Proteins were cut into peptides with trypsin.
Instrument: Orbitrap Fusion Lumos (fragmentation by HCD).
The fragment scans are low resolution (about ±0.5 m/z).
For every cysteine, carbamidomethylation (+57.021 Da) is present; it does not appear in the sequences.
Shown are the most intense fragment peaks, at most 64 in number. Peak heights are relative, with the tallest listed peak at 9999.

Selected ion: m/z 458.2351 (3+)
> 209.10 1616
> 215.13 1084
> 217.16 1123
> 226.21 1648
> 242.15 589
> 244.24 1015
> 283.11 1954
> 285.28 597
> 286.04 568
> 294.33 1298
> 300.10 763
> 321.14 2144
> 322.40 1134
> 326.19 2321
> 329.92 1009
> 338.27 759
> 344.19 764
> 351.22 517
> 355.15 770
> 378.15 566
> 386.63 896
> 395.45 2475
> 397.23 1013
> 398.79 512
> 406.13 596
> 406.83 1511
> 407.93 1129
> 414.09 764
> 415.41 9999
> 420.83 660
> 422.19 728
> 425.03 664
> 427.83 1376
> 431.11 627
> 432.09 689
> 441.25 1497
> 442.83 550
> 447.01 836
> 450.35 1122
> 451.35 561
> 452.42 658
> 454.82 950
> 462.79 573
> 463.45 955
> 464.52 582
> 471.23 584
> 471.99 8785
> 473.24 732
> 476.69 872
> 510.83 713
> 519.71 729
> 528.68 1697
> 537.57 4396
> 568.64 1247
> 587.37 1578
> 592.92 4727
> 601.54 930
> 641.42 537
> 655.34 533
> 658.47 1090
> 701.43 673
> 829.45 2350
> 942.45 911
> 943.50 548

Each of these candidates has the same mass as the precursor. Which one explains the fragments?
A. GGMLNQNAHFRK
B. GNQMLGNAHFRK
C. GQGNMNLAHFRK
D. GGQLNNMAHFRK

B = GNQMLGNAHFRK. Tally of matched b and y ions: 8 for A, 14 for B, 7 for C and 7 for D.

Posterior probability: 99%
Peak identities: 415.41 [y7++]; 471.99 [y8++]; 537.57 [y9++]; 829.45 [y7]; 283.11 [b3-NH3]; 587.37 [y4]; 294.33 [y4++]; 450.35 [y3]; 658.47 [y5 or y11++]; 329.92 [y5++]; 601.54 [y10++]; 942.45 [y8]; 386.63 [y6++]; 414.09 [b4-NH3]; 300.10 [b3]; 431.11 [b4]; 943.50 [y8 isotope]; 641.42 [y5-NH3]